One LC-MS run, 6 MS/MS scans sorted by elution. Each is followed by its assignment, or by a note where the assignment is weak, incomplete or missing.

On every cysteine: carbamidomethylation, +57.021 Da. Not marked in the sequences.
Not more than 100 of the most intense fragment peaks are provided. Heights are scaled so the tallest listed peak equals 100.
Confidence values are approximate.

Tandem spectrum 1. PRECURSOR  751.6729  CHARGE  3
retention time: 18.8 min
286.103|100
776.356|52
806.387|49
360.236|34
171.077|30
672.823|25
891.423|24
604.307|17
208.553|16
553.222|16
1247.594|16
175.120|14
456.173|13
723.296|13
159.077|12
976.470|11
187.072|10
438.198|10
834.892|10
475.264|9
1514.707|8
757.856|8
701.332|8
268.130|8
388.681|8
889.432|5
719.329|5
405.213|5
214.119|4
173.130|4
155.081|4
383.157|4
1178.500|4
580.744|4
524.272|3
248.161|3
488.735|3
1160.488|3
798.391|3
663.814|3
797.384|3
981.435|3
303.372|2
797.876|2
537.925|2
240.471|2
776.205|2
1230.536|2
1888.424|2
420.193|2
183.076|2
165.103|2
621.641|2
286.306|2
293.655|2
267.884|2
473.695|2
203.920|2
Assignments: y1 +R at 175.120, y3 +GK at 360.236, y4 +D at 475.264, y5 +E at 604.307, y6 +D at 719.329, y7 +G at 776.356, y7^2+ at 388.681, y8 +I at 889.432, y9 +S at 976.470, y9^2+ at 488.735, y12 +P(+15.99)GT at 1247.594, y13^2+ +P at 672.823, y14^2+ +G at 701.332, y15 +P(+15.99) at 1514.707, y15^2+ at 757.856, y16^2+ +P at 806.387, y17^2+ +G at 834.892, y18^2+ +P(+15.99) at 891.423, b2 +GE at 187.072, y5-H2O^2+ at 293.655, y13-H2O^2+ at 663.814, y16-H2O^2+ at 797.384, y16-NH3^2+ at 797.876, a2 at 159.077, int(GP) at 155.081, int(P(+15.99)G) at 171.077, int(P(+15.99)GP) at 268.130, int(P(+15.99)GD) at 286.103, int(DP(+15.99)GP) at 383.157, int(P(+15.99)GPP(+15.99)G) at 438.198, int(P(+15.99)GDP(+15.99)G) at 456.173, int(P(+15.99)GDP(+15.99)GP) at 553.222
ID: GEP(+15.99)GDP(+15.99)GPP(+15.99)GPP(+15.99)GTSIGDEDGKR
ID confidence: favoured
Alternatives: none
Precursor neutral mass: 2251.997 Da

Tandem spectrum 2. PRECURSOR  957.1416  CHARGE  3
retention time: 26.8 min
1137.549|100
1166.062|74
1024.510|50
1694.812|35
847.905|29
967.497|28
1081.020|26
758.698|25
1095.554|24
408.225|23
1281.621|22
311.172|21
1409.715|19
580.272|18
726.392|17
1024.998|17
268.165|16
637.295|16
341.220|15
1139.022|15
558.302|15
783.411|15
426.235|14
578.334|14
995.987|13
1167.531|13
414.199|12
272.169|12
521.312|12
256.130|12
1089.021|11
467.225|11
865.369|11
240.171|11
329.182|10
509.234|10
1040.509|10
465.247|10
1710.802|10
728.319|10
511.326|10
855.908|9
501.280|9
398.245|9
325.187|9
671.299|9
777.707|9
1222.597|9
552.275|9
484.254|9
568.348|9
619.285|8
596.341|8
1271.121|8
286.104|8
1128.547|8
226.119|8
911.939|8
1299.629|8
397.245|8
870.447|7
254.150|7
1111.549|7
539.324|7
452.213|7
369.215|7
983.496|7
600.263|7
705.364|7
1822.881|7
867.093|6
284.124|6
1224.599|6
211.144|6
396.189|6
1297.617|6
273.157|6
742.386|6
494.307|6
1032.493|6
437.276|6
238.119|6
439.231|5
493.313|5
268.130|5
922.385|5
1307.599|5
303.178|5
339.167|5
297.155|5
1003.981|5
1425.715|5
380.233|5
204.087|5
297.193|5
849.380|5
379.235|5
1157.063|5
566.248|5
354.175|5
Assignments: y3 +GAR at 303.178, y5 +PT at 501.280, y6 +G at 558.302, y8 +PA at 726.392, y9 +G at 783.411, y10 +S at 870.447, y11 +P at 967.497, y11^2+ at 484.254, y12 +G at 1024.510, y13 +A at 1095.554, y14 +E at 1224.599, y15 +G at 1281.621, y16 +K at 1409.715, y16^2+ at 705.364, y19 +P(+15.99)GD at 1694.812, y19^2+ at 847.905, y21 +GA at 1822.881, y21^2+ at 911.939, y23^2+ +P(+15.99)A at 1003.981, y24^2+ +G at 1032.493, y25^2+ +P(+15.99) at 1089.021, y26^2+ +P at 1137.549, y27^2+ +G at 1166.062, y28^2+ +I at 1222.597, y29^2+ +P at 1271.121, y30^2+ +G at 1299.629, b4 at 329.182, b5 +P at 426.235, b6 +I at 539.324, b7 +G at 596.341, y26-H2O^2+ at 1128.547, b3-H2O at 254.150, b4-H2O at 311.172, b5-H2O at 408.225, b6-H2O at 521.312, b7-H2O at 578.334, a6 at 511.326, a7 at 568.348, int(PI) at 211.144, int(AGP) at 226.119, int(TGP-H2O) at 238.119, int(TGP) at 256.130, int(GPP(+15.99)) at 268.130, int(GPI) at 268.165, int(P(+15.99)GP(+15.99)) at 284.124, int(P(+15.99)GD) at 286.104, int(GPIG) at 325.187, int(PSGP) at 339.167, int(LTGP) at 369.215, int(P(+15.99)GDK) at 414.199, int(PP(+15.99)GP(+15.99)A) at 452.213, int(PSGPAG) at 467.225, int(PP(+15.99)GP(+15.99)AG) at 509.234, int(P(+15.99)GDKGE) at 600.263
ID: GLTGPIGPP(+15.99)GP(+15.99)AGAP(+15.99)GDKGEAGPSGPAGPTGAR
ID confidence: uncertain
Alternatives: GLTGPIGP(+15.99)P(+15.99)GPAGAP(+15.99)GDKGEAGPSGPAGPTGAR (outside chance); GLTGPIGP(+15.99)PGP(+15.99)AGAP(+15.99)GDKGEAGPSGPAGPTGAR (outside chance)
The peaks do not settle the modification site.
Precursor neutral mass: 2868.403 Da

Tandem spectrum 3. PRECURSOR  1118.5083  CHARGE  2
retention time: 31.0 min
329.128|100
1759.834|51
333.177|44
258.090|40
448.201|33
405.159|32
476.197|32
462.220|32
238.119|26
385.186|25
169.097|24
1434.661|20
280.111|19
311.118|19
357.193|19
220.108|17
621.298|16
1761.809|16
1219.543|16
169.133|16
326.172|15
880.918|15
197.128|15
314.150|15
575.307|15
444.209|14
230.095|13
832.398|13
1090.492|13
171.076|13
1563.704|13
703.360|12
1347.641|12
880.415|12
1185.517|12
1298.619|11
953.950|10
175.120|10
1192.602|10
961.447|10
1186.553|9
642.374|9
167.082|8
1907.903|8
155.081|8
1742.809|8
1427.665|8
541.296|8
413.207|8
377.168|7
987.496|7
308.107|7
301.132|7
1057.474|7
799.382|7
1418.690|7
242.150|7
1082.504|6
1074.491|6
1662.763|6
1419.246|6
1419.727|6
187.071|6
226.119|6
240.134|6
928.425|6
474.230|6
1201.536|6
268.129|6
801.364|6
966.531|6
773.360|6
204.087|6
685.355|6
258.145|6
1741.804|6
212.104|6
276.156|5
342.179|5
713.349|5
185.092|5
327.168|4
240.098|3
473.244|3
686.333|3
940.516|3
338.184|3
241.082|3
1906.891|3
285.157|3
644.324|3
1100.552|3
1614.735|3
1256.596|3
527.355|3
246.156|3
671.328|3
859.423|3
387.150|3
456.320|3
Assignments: y2 +EK at 276.156, y3 +G at 333.177, y4 +E at 462.220, y5 +I at 575.307, y6 +Q at 703.360, y7 +E at 832.398, y8 +E at 961.447, y9 +E at 1090.492, y10 +E at 1219.543, y11 +K at 1347.641, y12 +S at 1434.661, y13 +E at 1563.704, y14 +V at 1662.763, y15 +P at 1759.834, y15^2+ at 880.415, y16 +F at 1906.891, y16^2+ at 953.950, y18^2+ +PC at 1082.504, b2 +AP at 169.097, b3 +C at 329.128, b4 +F at 476.197, b7 +PVE at 801.364, y2-H2O at 258.145, y4-H2O at 444.209, y6-H2O at 685.355, y6-NH3 at 686.333, y15-H2O at 1741.804, y15-NH3 at 1742.809, b3-H2O at 311.118, a3 at 301.132, a4 at 448.201, int(PV-CO) at 169.133, int(EG) at 187.071, int(PV) at 197.128, int(PC-CO) at 230.095, int(QI) at 242.150, int(PC) at 258.090, int(CF-CO) at 280.111, int(CF) at 308.107, int(PVE) at 326.172, int(EEQ) at 387.150, int(PCF) at 405.159, int(PVES) at 413.207, int(FPVE) at 473.244, int(PVESK) at 541.296, y15^2+ isotope at 880.918, y16 isotope at 1907.903
ID: APCFPVESKEEEEQIEGEK selected as M+1
ID confidence: secure
Alternatives: none
Precursor neutral mass: 2235.002 Da (M+1 peak) | Residues whose order the peaks leave open: E18-K19

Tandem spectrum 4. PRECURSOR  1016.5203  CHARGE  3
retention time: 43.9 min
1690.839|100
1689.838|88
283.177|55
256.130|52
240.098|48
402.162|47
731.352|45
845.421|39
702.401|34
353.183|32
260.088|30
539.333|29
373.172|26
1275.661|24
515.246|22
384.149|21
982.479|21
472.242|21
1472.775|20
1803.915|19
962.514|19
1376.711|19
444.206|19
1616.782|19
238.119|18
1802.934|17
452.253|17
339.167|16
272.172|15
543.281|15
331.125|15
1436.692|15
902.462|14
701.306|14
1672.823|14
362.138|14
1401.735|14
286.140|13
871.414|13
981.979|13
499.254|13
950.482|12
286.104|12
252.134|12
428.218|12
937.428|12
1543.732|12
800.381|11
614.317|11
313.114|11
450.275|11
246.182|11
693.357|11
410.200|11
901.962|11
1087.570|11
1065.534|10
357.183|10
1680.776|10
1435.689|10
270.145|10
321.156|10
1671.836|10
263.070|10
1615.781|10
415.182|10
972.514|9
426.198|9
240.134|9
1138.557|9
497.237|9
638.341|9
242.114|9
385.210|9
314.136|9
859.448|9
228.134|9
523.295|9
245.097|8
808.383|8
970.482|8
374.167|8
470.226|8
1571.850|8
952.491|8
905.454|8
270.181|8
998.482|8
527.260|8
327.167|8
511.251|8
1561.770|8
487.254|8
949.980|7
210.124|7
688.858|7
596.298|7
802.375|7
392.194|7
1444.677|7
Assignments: y2 +VK at 246.182, y4 +GF at 450.275, y6 +NE at 693.357, y7 +D at 808.383, y8 +E at 937.428, y9 +K at 1065.534, y11 +PL at 1275.661, y11^2+ at 638.341, y12 +T at 1376.711, y12^2+ at 688.858, y15 +PTD at 1689.838, y15^2+ at 845.421, y16 +I at 1802.934, y16^2+ at 901.962, y15-H2O at 1671.836, y15-NH3 at 1672.823, b3-H2O at 256.130, b4-H2O at 353.183, b6-H2O at 511.251, int(TPA-H2O) at 252.134, int(TPA) at 270.145, int(VAV) at 270.181, int(DVA) at 286.140, int(PTD) at 314.136, int(KED) at 373.172, int(DVAV) at 385.210, int(PTDT) at 415.182, int(PASTA) at 428.218, int(PASTAA) at 499.254, y16^2+ isotope at 902.462, y15 isotope at 1690.839
ID: ATTPASTAASDVAVIPTDTPLKEDNEGFVK selected as M+2
ID confidence: probable
Alternatives: none
Precursor neutral mass: 3046.539 Da (M+2 peak) | Residues whose order the peaks leave open: A1-V14, P16-D18, P20-L21, N25-E26, G27-F28, V29-K30

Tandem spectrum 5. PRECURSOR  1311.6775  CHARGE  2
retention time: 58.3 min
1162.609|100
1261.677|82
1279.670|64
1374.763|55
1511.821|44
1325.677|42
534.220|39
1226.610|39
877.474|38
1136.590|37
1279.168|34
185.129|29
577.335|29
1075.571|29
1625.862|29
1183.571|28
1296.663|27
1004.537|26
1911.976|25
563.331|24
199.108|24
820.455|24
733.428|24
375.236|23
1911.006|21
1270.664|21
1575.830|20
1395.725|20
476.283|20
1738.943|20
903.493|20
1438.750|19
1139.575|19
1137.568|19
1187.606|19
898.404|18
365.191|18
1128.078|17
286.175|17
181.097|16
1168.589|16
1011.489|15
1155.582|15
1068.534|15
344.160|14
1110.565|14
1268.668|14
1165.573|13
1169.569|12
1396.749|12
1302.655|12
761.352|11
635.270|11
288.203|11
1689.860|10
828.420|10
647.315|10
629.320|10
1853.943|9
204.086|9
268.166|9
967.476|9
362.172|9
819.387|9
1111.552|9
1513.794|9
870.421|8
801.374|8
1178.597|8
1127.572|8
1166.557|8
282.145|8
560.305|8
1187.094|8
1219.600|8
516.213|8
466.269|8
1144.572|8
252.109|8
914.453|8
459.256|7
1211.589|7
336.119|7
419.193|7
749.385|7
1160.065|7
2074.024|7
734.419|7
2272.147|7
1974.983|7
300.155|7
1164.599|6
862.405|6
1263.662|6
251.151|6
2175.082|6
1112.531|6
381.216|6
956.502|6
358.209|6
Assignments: y2 +LR at 288.203, y3 +S at 375.236, y4 +T at 476.283, y5 +T at 577.335, y7 +GV at 733.428, y8 +S at 820.455, y9 +M(+15.99) at 967.476, y10 +T at 1068.534, y12 +SL at 1268.668, b2 +LA at 185.129, b14 at 1438.750, b23^2+ at 1166.557, y3-NH3 at 358.209, y4-NH3 at 459.256, y5-NH3 at 560.305, y9-CH4SO at 903.493, y10-CH4SO at 1004.537, y11-NH3 at 1164.599, b9-H2O at 870.421
ID: LAAPSYGDLNHLVSLTM(+15.99)SGVTTSLR selected as M+3
ID confidence: favoured
Alternatives: LAAPSYGDLN(+0.98)HLVSLTM(+15.99)SGVTTSLR selected as M+2 (outside chance)
A deamidated peptide is hard to tell from a heavier isotope of the unmodified one.
Precursor neutral mass: 2621.340 Da (M+3 peak)

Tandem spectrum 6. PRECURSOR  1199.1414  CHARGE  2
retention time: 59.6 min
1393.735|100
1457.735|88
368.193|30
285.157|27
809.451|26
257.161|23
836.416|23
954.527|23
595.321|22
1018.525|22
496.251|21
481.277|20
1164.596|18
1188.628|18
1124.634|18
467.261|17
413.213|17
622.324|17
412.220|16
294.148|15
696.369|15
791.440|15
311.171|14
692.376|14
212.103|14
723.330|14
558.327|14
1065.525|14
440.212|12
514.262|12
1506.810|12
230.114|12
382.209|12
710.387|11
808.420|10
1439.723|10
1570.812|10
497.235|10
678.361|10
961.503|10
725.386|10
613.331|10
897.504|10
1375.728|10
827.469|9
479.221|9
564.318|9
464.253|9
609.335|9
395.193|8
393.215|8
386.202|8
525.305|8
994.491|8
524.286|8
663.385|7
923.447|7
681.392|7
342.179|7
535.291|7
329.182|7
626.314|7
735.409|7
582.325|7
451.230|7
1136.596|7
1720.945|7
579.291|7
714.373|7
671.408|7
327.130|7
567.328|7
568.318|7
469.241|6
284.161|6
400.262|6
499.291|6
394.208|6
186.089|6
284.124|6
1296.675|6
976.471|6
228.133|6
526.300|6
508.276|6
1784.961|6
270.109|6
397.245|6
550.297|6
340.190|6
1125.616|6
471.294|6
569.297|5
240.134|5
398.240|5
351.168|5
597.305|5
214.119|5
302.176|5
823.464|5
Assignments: y2 +M(+15.99)K at 294.148, y3 +V at 393.215, y4 +A at 464.253, y5 +A at 535.291, y6 +S at 622.324, y7 +I at 735.409, y9 +PE at 961.503, y10 +G at 1018.525, y12 +GI at 1188.628, y15 +PGD at 1457.735, y16 +I at 1570.812, y18 +TL at 1784.961, b3 +AGG at 186.089, b4 +V at 285.157, b5 +Q at 413.213, b6 +T at 514.262, b7 +V at 613.331, b8 +T at 714.373, b9 +L at 827.469, y5-CH4SO at 471.294, y6-CH4SO at 558.327, y7-CH4SO at 671.408, y9-CH4SO at 897.504, y10-CH4SO at 954.527, y12-CH4SO at 1124.634, y14-CH4SO at 1296.675, y15-CH4SO at 1393.735, y15-H2O at 1439.723, y16-CH4SO at 1506.810, y18-CH4SO at 1720.945, b6-H2O at 496.251, b6-NH3 at 497.235, b7-H2O at 595.321, b8-H2O at 696.369, b9-H2O at 809.451, a4 at 257.161, int(SAA-H2O) at 212.103, int(GGV) at 214.119, int(GIG) at 228.133, int(SAA) at 230.114, int(PGD) at 270.109, int(GPE) at 284.124, int(VQT-H2O) at 311.171, int(PGDG) at 327.130, int(VQT) at 329.182, int(GGVQ) at 342.179, int(GVQT) at 386.202, int(PGDGI) at 440.212, int(PEISAA) at 569.297
ID: AGGVQTVTLIPGDGIGPEISAAVM(+15.99)K
ID confidence: secure
Alternatives: none
Precursor error: +2.6 ppm | Precursor neutral mass: 2396.268 Da | Residues whose order the peaks leave open: A1-G3, P11-D13, G14-I15, P17-E18, M24-K25

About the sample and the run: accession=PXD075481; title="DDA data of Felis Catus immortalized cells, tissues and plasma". Derived from Felis catus. Experimental condition: material: brain tissue; health: healthy. Protease used: trypsin. MS/MS on Q Exactive HF, fragmentation by HCD.